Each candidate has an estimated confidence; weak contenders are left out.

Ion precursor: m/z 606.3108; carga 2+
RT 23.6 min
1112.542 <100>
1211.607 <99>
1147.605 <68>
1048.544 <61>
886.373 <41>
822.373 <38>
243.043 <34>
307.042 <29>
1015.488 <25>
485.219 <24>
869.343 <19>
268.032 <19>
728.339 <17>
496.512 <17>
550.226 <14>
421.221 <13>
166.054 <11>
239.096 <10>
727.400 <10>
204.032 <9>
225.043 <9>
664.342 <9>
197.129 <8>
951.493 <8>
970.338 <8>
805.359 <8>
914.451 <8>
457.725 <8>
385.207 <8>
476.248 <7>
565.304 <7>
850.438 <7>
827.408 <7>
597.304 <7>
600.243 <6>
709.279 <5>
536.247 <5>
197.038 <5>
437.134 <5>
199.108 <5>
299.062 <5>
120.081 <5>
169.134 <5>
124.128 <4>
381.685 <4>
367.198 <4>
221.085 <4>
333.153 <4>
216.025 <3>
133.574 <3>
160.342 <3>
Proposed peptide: VPTSVKDM[+15.9949]RY, probability 0.99
Calculated mass: 1210.6016 Da
Backbone bonds with an ion: 7 of 9
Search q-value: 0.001
Precursor neutral mass: 1210.607 Da
Order not fixed by the main ion series: M8-Y10
Annotation: {"485.22": "y3+ +M[+15.9949]RY", "600.24": "y4+ +D", "728.34": "y5+ +K", "827.41": "y6+ +V", "914.45": "y7+ +S", "457.73": "y7++", "1015.49": "y8+ +T", "1112.54": "y9+ +P", "197.13": "b2+ +VP", "385.21": "b4+ +TS", "727.40": "b7+ +VKD", "421.22": "y3-CH4SO+", "536.25": "y4-CH4SO+", "664.34": "y5-CH4SO+", "850.44": "y7-CH4SO+", "951.49": "y8-CH4SO+", "1048.54": "y9-CH4SO+", "367.20": "b4-H2O+", "169.13": "a2+", "597.30": "p-H2O++", "1211.61": "p+"}

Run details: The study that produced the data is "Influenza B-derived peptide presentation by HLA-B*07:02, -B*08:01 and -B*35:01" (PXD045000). Sample species: Homo sapiens. Experimental condition: strain: C1R.B*35:01; material: B-lymphoblastoid cells; genotype: transfected with HLA-B*35:01; treatment: uninfected; extract: HLA class I peptides immunopurified with W6/32 antibody; fraction: pool 3. Digestion protocol: none (no protease). Recorded on Q Exactive.